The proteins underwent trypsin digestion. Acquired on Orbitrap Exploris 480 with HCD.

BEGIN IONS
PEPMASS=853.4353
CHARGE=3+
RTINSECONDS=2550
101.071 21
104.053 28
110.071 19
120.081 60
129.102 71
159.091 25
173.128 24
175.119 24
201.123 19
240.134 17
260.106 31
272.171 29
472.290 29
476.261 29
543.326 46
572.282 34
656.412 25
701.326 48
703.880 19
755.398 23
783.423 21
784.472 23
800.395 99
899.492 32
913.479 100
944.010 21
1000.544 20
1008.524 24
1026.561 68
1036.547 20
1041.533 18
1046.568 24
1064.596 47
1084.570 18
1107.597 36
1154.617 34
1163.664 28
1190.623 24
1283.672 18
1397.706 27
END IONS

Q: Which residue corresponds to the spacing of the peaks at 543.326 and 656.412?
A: The residue matching the gap of 113.086 is leucine or isoleucine (L/I), residue mass 113.084.

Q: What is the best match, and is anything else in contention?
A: MQVIIHQWAFNGSFDQLASLPR - 99%

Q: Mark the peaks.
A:
* 120.081 = F immonium
* 543.326 = y5
* 1107.597 = b9
* 899.492 = y8
* 260.106 = b2
* 272.171 = y2
* 472.290 = y4
* 104.053 = M immonium
* 656.412 = y6
* 159.091 = W immonium
* 1046.568 = y9
* 1190.623 = y11
* 175.119 = y1
* 784.472 = y7
* 101.071 = Q immonium
* 1036.547 = b8
* 110.071 = H immonium
Another precursor seems to contribute: VPSKEEIAPIVNEQLIVEFYSR (3+, m/z 854.13): y4 572.282, y5 701.326, b7 783.423, y6 800.395, y7 913.479, y8 1026.561, b10 1064.596, y10 1283.672, y11 1397.706